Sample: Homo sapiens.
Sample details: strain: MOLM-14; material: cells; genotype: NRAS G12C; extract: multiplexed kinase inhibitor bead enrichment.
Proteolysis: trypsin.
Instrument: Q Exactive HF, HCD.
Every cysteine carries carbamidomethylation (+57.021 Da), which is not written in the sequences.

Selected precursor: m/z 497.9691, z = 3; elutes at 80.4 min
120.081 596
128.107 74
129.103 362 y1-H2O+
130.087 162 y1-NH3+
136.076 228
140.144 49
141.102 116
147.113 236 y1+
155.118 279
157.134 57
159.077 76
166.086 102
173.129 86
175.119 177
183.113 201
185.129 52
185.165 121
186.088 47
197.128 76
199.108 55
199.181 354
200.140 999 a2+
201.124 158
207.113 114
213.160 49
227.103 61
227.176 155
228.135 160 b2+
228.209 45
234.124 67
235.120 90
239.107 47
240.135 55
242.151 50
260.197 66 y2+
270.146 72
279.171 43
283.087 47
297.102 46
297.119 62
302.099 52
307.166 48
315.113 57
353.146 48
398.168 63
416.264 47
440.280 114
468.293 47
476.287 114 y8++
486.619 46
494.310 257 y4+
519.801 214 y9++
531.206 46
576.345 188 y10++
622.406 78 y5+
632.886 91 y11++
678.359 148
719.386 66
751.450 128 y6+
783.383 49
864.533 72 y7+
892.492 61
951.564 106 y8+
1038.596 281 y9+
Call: NILLSSLEKPHLK
Match probability: 99%
Mods: none
Precursor error: +2.3 ppm
Observed mass: 1490.885 Da